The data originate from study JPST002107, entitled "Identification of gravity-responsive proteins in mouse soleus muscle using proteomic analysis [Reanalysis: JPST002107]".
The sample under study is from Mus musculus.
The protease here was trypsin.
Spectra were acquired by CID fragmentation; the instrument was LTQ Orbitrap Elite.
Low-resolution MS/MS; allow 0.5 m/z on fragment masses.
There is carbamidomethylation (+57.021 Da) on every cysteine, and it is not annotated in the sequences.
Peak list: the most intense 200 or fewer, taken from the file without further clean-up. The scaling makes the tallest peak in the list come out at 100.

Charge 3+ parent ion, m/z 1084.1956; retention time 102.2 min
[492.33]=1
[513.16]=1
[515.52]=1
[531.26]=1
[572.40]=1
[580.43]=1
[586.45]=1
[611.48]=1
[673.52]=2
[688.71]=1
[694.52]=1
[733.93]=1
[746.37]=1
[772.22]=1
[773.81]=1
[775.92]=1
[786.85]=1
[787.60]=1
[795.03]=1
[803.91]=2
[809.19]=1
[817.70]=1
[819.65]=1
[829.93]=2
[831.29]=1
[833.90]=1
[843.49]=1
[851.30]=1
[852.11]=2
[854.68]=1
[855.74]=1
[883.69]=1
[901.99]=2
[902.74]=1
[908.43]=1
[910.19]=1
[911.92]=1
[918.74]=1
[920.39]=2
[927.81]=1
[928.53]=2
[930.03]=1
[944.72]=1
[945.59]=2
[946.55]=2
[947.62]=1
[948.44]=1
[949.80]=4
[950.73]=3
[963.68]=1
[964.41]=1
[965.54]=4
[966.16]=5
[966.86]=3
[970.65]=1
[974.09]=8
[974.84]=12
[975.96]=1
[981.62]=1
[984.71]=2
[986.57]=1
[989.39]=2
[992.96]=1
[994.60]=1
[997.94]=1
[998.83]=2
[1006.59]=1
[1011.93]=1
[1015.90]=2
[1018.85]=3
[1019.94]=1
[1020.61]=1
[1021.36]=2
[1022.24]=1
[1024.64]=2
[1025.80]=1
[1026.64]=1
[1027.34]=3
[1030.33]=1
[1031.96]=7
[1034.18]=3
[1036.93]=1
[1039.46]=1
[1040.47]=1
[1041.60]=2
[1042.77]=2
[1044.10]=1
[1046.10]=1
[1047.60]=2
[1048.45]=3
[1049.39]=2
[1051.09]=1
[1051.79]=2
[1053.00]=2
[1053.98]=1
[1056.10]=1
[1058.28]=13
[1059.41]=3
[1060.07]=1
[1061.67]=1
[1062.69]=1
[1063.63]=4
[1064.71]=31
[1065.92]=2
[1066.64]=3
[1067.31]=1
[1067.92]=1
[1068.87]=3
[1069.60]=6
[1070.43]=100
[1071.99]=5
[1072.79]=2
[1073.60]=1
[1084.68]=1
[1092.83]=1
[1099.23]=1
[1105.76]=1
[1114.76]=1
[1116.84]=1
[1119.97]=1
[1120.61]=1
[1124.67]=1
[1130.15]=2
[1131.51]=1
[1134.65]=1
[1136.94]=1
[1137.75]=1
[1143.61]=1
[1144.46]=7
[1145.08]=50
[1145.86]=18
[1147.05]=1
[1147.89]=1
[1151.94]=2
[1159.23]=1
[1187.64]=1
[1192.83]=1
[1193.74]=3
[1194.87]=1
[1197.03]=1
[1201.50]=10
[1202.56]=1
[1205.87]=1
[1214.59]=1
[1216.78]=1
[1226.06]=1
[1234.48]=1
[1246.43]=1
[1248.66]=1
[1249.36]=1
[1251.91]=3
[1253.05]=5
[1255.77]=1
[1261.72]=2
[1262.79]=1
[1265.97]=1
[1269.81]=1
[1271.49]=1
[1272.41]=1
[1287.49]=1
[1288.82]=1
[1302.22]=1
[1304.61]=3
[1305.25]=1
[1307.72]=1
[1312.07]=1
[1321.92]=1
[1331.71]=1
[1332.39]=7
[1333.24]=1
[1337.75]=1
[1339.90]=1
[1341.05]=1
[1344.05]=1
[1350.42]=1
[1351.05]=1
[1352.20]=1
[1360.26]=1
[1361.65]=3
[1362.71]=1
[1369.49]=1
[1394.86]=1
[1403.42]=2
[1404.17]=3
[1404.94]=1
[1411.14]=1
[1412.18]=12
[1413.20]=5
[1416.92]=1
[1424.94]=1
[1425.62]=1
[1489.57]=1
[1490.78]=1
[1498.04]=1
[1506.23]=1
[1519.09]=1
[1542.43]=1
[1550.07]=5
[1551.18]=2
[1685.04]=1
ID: [Carbamyl]-VGTKCCTLPEDQRLPCVEDYLSAILNR (tentative); else VGTK[Carbamyl]CCTLPEDQRLPCVEDYLSAILNR (doubtful)
The site of the modification is ambiguous.
Species: Mus musculus
Explained peaks under the best match: b_8-H2O at 945.59 | b_8-H2O+i at 946.55 | y_8 at 949.80 | y_8+i at 950.73 | y_16^2 at 974.09 | y_17^2 at 1031.96 | y_9 at 1064.71 | b_19^2 at 1151.94 | y_10 at 1193.74 | y_10+i at 1194.87 | y_20^2 at 1201.50 | y_21^2 at 1251.91 | b_11 at 1304.61 | y_13 at 1550.07 | y_13+i at 1551.18